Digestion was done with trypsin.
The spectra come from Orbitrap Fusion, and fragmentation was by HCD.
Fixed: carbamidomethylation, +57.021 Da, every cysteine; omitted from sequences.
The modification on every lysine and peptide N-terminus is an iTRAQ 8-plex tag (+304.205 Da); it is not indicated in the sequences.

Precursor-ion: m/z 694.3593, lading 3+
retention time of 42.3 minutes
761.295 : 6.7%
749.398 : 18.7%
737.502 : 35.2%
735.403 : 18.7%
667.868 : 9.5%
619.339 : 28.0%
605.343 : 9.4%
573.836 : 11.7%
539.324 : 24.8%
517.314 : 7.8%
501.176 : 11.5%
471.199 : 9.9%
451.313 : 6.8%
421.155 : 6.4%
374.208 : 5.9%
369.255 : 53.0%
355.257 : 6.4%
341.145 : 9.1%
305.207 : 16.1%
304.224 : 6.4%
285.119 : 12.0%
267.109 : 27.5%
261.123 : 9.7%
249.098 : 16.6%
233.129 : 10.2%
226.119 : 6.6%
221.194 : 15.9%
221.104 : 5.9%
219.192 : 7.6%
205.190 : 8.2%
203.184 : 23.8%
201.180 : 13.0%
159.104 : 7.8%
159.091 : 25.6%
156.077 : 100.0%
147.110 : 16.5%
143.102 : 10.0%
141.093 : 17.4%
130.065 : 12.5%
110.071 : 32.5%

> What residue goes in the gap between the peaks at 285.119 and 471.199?
Spacing 186.080 -> tryptophan (W), residue mass 186.079.

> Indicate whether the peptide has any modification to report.
Modifications to report: none.

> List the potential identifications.
#1 KPQDCPYLWEH (confidence 99%)

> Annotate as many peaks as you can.
156.077	y1 +H
285.119	y2 +E
471.199	y3 +W
737.502	b1 +K
369.255	b1^2
539.324	b4^2 +PQD
619.339	b5^2 +C
667.868	b6^2 +P
749.398	b7^2 +Y
267.109	y2-18
226.119	int PQ
233.129	int PY-28
261.123	int PY
341.145	int PQD
501.176	int PQDC
110.071	immonium H
159.091	immonium W

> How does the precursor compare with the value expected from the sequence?
Against the calculated m/z of 694.3627, the error is -4.8 ppm.

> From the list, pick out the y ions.
y1, y2 and y3.

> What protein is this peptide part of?
Glycogen debranching enzyme (A0A8D2C351), residues 507 to 517 (other genes whose proteins hold it: 36).

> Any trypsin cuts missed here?
Count: 0.